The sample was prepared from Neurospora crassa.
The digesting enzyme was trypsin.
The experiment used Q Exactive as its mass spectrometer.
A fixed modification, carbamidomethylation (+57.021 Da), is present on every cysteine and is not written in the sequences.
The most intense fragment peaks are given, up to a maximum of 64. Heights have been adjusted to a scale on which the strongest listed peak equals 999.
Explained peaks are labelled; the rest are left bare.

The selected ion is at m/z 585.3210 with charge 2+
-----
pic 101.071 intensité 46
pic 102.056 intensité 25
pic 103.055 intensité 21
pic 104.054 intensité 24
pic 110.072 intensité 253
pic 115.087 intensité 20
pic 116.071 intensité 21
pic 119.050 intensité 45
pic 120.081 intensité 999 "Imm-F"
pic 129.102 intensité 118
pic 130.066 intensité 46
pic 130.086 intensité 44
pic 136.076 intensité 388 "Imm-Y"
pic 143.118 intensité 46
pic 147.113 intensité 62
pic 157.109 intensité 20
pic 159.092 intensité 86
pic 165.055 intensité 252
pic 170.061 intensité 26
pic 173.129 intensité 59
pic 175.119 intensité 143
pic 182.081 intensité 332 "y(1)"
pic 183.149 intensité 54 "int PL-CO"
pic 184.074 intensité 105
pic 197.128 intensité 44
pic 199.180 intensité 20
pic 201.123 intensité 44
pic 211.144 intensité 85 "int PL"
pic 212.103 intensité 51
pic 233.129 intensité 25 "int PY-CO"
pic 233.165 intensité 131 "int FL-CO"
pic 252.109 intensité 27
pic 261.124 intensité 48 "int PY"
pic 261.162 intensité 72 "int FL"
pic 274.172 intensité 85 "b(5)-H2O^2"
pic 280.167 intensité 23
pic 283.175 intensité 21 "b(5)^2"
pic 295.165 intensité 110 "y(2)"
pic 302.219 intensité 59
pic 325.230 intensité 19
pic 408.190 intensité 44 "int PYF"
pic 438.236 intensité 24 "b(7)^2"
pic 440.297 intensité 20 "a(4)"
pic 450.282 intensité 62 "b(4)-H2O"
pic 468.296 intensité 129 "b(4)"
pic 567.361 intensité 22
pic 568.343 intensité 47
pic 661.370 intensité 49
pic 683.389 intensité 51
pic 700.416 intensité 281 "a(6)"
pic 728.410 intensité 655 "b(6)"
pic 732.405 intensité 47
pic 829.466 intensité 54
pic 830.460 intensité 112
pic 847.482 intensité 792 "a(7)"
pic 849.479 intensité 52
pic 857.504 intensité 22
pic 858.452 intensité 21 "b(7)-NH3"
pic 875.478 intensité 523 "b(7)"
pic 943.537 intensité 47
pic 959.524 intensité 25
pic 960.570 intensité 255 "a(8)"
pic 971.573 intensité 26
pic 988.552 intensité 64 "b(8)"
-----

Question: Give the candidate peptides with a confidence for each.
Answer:
* RPLTPYFLY (confidence 0.98)

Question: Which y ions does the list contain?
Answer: y1 and y2.